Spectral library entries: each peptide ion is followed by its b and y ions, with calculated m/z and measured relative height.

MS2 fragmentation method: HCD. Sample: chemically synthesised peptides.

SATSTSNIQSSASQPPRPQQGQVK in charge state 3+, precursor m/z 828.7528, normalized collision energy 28
147.113 | 3.9 <y1>,
159.076 | 15.6 <b2>,
246.181 | 3.1 <y2>,
260.124 | 13.3 <b3>,
347.156 | 2.8 <b4>,
431.261 | 2.9 <y4>,
448.204 | 2.9 <b5>,
519.296 | 1.7 <y9++>,
567.823 | 33.0 <y10++>,
631.852 | 3.7 <y11++>,
649.279 | 4.2 <b7>,
675.368 | 14.6 <y12++>,
710.886 | 13.0 <y13++>,
754.402 | 24.5 <y14++>,
762.363 | 12.3 <b8>,
784.431 | 3.5 <y7>,
797.918 | 65.9 <y15++>,
861.948 | 100.0 <y16++>,
890.421 | 2.1 <b9>,
918.490 | 34.4 <y17++>,
975.511 | 26.1 <y18++>,
1019.027 | 45.1 <y19++>,
1069.551 | 26.2 <y20++>,
1113.067 | 18.2 <y21++>,
1134.638 | 21.0 <y10>,
1163.591 | 7.4 <y22++>,
1349.728 | 3.9 <y12>

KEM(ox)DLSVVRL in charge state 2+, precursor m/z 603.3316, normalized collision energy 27
132.102 | 2.4 <y1>,
258.145 | 13.6 <b2>,
288.203 | 16.2 <y2>,
387.271 | 15.7 <y3>,
405.180 | 10.0 <b3>,
474.763 | 4.6 <y8++>,
486.340 | 18.6 <y4>,
520.207 | 33.9 <b4>,
537.784 | 37.0 <b9++>,
539.284 | 8.2 <y9++>,
573.372 | 76.9 <y5>,
633.291 | 12.7 <b5>,
686.456 | 76.9 <y6>,
720.323 | 7.5 <b6>,
801.483 | 47.5 <y7>,
819.392 | 12.3 <b7>,
918.460 | 10.4 <b8>,
948.518 | 72.9 <y8>,
1077.561 | 100.0 <y9>

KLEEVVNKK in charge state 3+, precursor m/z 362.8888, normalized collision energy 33
147.113 | 55.1 <y1>,
275.208 | 49.0 <y2>,
389.251 | 68.3 <y3>,
488.319 | 100.0 <y4>,
500.271 | 41.1 <b4>

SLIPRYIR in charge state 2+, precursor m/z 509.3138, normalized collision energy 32
175.119 | 80.9 <y1>,
201.123 | 100.0 <b2>,
288.203 | 3.4 <y2>,
314.207 | 11.5 <b3>,
352.714 | 47.3 <y5++>,
409.256 | 16.4 <y6++>,
451.266 | 9.9 <y3>,
465.798 | 7.0 <y7++>,
567.361 | 5.7 <b5>,
704.420 | 38.0 <y5>,
730.425 | 12.2 <b6>,
817.504 | 7.2 <y6>,
843.509 | 32.2 <b7>

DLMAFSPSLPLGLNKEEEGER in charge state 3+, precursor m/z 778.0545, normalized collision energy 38
175.119 | 14.1 <y1>,
229.118 | 100.0 <b2>,
304.162 | 2.8 <y2>,
360.159 | 44.7 <b3>,
361.183 | 15.4 <y3>,
431.196 | 16.5 <b4>,
490.226 | 14.3 <y4>,
495.728 | 2.8 <y8++>,
552.270 | 1.5 <y9++>,
580.781 | 13.9 <y10++>,
619.268 | 11.0 <y5>,
637.323 | 8.1 <y11++>,
685.849 | 73.2 <y12++>,
742.391 | 10.6 <y13++>,
748.311 | 12.3 <y6>,
785.907 | 2.8 <y14++>,
834.434 | 18.0 <y15++>,
876.406 | 9.7 <y7>,
877.950 | 7.8 <y16++>,
951.484 | 2.1 <y17++>,
987.002 | 2.0 <y18++>,
990.449 | 15.1 <y8>,
1103.533 | 8.6 <y9>,
1160.554 | 29.4 <y10>,
1273.638 | 11.1 <y11>,
1370.691 | 95.9 <y12>,
1483.775 | 2.4 <y13>,
1570.807 | 5.3 <y14>,
1667.860 | 4.0 <y15>

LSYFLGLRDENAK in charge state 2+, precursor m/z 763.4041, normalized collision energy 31
147.113 | 31.8 <y1>,
201.123 | 18.5 <b2>,
218.150 | 19.2 <y2>,
332.193 | 15.0 <y3>,
364.187 | 22.6 <b3>,
451.738 | 2.4 <y8++>,
461.235 | 17.2 <y4>,
508.280 | 8.0 <y9++>,
511.255 | 16.9 <b4>,
576.262 | 6.8 <y5>,
581.814 | 31.1 <y10++>,
624.339 | 1.9 <b5>,
654.833 | 7.4 <b11++>,
663.346 | 55.7 <y11++>,
681.361 | 3.8 <b6>,
690.351 | 3.8 <b12++>,
706.862 | 57.7 <y12++>,
732.363 | 17.2 <y6>,
845.448 | 12.3 <y7>,
902.469 | 100.0 <y8>,
950.546 | 5.0 <b8>,
1015.553 | 57.6 <y9>,
1065.573 | 19.7 <b9>,
1162.621 | 43.0 <y10>,
1194.615 | 14.6 <b10>,
1308.658 | 24.1 <b11>,
1325.685 | 14.7 <y11>,
1379.695 | 19.0 <b12>,
1412.717 | 9.7 <y12>